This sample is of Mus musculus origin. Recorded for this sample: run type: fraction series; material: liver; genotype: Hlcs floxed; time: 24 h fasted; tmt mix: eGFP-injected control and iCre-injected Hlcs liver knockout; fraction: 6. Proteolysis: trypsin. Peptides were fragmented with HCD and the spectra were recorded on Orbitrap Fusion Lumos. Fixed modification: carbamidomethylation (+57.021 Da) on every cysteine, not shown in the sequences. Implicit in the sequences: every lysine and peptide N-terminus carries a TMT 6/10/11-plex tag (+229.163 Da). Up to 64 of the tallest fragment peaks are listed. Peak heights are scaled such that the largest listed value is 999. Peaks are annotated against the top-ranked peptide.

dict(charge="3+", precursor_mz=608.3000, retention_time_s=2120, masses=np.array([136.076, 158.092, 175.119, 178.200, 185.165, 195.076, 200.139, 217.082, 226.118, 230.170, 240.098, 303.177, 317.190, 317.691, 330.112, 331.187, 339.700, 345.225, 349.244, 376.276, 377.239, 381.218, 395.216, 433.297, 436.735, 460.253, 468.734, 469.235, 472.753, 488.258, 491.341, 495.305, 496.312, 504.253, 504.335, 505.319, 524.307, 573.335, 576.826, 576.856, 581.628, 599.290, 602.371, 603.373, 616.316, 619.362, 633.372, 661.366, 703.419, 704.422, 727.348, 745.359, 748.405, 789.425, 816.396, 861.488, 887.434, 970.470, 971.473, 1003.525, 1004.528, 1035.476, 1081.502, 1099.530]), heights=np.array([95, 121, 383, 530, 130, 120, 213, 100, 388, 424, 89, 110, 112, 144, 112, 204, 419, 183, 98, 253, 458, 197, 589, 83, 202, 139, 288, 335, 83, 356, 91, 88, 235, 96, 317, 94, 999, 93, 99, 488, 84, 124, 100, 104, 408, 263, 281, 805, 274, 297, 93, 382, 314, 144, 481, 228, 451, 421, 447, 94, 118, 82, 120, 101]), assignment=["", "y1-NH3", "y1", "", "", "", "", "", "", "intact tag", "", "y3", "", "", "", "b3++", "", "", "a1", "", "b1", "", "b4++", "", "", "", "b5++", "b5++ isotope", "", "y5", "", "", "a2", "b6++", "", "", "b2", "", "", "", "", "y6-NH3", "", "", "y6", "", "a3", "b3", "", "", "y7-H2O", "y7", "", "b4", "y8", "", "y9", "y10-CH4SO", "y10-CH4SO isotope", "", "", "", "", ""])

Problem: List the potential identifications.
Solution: FFHQM(ox)AAEQGQAGR
Probability: 99%

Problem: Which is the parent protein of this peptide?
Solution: Proline dehydrogenase 1, mitochondrial (Prodh, Q9WU79), residues 256 to 269.

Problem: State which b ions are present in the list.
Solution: b1, b2, b3, b4, b5 and b6.

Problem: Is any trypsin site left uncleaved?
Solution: No site was missed.

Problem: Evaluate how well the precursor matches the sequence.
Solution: Theoretical m/z 608.3001; mass error -0.1 ppm.